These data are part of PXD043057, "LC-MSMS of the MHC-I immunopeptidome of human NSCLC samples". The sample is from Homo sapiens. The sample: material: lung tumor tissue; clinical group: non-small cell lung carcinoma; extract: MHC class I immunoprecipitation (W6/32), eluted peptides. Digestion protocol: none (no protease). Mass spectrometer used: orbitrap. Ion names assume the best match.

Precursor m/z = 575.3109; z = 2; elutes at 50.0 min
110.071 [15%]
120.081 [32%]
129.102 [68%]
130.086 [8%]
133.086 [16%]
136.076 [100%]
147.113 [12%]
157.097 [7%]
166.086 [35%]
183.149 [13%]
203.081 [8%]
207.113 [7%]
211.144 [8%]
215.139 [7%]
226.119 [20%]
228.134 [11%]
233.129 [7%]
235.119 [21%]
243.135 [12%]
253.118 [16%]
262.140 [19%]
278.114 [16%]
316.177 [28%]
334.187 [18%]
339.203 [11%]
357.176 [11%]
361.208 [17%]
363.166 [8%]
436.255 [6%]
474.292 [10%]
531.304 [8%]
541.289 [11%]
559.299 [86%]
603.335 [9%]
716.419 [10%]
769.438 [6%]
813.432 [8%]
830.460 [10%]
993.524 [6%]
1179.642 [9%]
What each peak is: [(147.113, "y1 +K"), (262.140, "y2 +D"), (361.208, "y3 +V"), (474.292, "y4 +I"), (603.335, "y5 +E"), (716.419, "y6 +L"), (830.460, "y7 +N"), (993.524, "y8 +Y"), (157.097, "b2 +GV"), (130.086, "y1-NH3"), (813.432, "y7-NH3"), (129.102, "a2"), (357.176, "internal-NLE"), (136.076, "imm. Y")]
Possible peptides: {"GVYNLEIVDK": "99%"}
Modified residues: none
Calculated monoisotopic mass: 1148.6077 Da
Intensity explained: 40%
Bond coverage: 8 of 9
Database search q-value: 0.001
Taxon: Homo sapiens
Precursor neutral mass: 1148.607 Da